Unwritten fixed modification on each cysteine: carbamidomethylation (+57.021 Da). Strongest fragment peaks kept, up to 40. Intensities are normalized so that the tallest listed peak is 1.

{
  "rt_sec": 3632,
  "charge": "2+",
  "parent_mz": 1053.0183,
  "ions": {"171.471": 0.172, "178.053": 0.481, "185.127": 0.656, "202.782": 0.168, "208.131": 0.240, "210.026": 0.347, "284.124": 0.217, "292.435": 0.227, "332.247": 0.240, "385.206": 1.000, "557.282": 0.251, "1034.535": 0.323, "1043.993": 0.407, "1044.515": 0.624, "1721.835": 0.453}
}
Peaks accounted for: 185.13 (y1), 385.21 (y3), 1034.54 (b9), 1044.52 (p-NH3 2+), 284.12 (internal PAD)
Top candidate: R[+10.0083]SLGYAYVNFQQPADAER[+10.0083] [uncertain, 60%]
Observed mass: 2104.022 Da

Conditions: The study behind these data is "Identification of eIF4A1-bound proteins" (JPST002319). Organism: Homo sapiens. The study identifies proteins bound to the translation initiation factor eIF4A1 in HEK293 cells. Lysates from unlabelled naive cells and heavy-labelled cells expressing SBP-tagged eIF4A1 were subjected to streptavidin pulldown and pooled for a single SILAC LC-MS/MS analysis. The sample: strain: HEK293; material: cells; extract: streptavidin pulldown; silac mix: light naive cells vs heavy SBP-tagged eIF4A1-expressing cells. Protease: trypsin. The spectra were recorded on Q Exactive.